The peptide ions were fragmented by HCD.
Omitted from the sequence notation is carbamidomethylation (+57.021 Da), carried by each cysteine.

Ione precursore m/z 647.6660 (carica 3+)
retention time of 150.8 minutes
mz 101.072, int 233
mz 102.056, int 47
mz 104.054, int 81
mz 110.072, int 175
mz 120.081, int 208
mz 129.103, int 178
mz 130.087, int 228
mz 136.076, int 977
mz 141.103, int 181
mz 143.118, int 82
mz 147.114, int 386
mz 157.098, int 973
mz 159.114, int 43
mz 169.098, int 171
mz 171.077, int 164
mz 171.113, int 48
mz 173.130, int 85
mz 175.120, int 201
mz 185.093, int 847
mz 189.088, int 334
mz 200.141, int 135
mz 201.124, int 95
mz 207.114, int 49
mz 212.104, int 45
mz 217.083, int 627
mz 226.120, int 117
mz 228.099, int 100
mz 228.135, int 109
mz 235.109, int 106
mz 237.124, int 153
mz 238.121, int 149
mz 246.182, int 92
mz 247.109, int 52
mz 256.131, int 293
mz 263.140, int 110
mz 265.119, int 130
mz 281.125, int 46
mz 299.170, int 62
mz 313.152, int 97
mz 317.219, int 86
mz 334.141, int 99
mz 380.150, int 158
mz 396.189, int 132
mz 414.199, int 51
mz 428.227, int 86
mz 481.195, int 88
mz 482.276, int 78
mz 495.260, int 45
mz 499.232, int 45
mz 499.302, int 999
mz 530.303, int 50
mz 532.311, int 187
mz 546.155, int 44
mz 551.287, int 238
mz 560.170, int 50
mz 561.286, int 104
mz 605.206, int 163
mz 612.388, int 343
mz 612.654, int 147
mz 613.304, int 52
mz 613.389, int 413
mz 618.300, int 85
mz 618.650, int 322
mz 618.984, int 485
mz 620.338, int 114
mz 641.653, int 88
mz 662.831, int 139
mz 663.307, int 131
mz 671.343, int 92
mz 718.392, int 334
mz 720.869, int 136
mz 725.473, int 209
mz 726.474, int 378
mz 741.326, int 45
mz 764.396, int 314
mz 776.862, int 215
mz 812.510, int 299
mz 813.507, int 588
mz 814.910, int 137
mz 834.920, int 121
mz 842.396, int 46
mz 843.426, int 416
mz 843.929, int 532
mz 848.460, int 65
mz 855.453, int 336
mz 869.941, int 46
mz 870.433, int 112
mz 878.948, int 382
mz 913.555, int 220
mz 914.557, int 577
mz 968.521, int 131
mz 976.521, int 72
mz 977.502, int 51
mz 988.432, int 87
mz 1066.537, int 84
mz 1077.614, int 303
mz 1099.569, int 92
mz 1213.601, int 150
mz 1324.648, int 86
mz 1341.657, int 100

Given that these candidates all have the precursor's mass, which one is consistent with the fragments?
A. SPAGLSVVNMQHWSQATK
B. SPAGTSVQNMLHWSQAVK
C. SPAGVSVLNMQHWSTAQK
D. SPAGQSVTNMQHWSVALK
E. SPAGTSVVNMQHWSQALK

B. Matches among the b and y ions: 7 for A, 23 for B, 7 for C, 11 for D and 12 for E.

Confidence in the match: secure, 99%
Peak labels: 101.072: immonium Q | 104.054: immonium M | 110.072: immonium H | 129.103: y1-18 | 130.087: y1-17 | 147.114: y1 | 157.098: a2 | 159.114: y3^2 | 185.093: b2 | 226.120: internal PAG | 228.135: a3 | 238.121: b3-18 | 246.182: y2 | 256.131: b3 | 299.170: internal QAV | 313.152: b4 | 317.219: y3 | 396.189: b5-18 | 414.199: b5 | 428.227: y7^2 | 532.311: y5 | 618.650: y17^3 | 618.984: y17^3 isotope | 641.653: precursor-18^3 | 662.831: y11-17^2 | 671.343: y11^2 | 718.392: y6 | 720.869: y12^2 | 764.396: y13^2 | 814.910: y14^2 | 834.920: y15-17^2 | 842.396: b9 | 843.426: y15^2 | 843.929: y15^2 isotope | 855.453: y7 | 869.941: y16-18^2 | 870.433: y16-17^2 | 878.948: y16^2 | 968.521: y8 | 1099.569: y9 | 1213.601: y10 | 1324.648: y11-17 | 1341.657: y11
Likely interfering peptide: SEYTSLIPNLR/2 at m/z 646.85, with 175.120: y1 | 217.083: b2 | 481.195: b4 | 499.302: y4 | 612.388: y5 | 725.473: y6 | 913.555: y8